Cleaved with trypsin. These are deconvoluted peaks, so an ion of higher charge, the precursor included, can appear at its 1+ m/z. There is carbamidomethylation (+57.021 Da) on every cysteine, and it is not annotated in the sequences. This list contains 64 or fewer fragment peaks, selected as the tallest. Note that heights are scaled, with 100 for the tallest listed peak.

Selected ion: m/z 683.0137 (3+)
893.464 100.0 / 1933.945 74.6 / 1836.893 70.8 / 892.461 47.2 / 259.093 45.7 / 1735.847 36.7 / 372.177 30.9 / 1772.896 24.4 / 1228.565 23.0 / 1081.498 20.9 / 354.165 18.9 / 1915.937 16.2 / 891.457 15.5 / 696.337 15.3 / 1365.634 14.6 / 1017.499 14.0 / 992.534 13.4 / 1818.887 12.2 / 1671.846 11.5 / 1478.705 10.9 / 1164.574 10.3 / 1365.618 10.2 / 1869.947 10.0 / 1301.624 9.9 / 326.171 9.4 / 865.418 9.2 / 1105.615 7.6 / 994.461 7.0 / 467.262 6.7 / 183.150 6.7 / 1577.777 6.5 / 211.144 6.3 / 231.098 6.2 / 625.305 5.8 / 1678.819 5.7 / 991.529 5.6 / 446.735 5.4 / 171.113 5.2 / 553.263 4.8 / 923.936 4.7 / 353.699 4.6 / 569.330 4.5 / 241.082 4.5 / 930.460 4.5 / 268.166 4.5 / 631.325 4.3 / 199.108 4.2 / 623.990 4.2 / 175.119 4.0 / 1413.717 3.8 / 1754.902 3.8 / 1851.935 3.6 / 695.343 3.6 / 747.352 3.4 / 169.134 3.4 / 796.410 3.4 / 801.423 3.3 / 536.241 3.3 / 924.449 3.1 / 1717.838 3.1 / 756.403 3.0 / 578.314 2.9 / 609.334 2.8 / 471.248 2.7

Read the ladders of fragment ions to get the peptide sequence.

The precursor has m/z 683.0137 and charge 3+, which gives a neutral mass of 2046.019 Da.

From the C-terminus, the y series, with water plus one proton (19.018) as its origin:
y1 175.119: +156.101 = R
y(n) 578.314: +403.195 = residues not identified by this step
y(n) 865.418: +287.104 = residues not identified by this step
y(n) 994.461: +129.043 = E
y(n) 1081.498: +87.037 = S
y(n) 1228.565: +147.067 = F
y(n) 1365.618: +137.053 = H
y(n) 1478.705: +113.087 = L/I
y(n) 1577.777: +99.072 = V
y(n) 1678.819: +101.042 = T
y(n) 1735.847: +57.028 = G
y(n) 1836.893: +101.046 = T
y(n) 1933.945: +97.052 = P
Delta (MH+ - last y): 113.08 = L/I

Beginning at a proton (1.007), read the b ions from the N-terminus:
b2 211.144: +210.137 = a gap (could be L/I + P, in either order)
b(n) 569.330: +358.186 = residues not identified by this step

Partial sequence: LPTGTVLHFSE<287.104><403.195>R. L = Leu or Ile.

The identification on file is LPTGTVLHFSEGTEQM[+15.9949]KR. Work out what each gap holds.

GTE accounts for the 287.104 gap (calc. 287.112).
QM[+15.9949]K accounts for the 403.195 gap (calc. 403.189).
Whole peptide: calculated 2046.020 Da, measured 2046.019.

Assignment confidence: very strong, 99%
Assignments: 175.119 y1, 183.150 a2, 211.144 b2, 569.330 b6, 578.314 y4, 801.423 y7-CH4SO, 865.418 y7, 930.460 y8-CH4SO, 994.461 y8, 1017.499 y9-CH4SO, 1081.498 y9, 1228.565 y10, 1301.624 y11-CH4SO, 1365.618 y11, 1478.705 y12, 1577.777 y13, 1671.846 y15-CH4SO, 1678.819 y14, 1717.838 y15-H2O, 1735.847 y15, 1772.896 y16-CH4SO, 1818.887 y16-H2O, 1836.893 y16, 1869.947 y17-CH4SO, 1915.937 y17-H2O, 1933.945 y17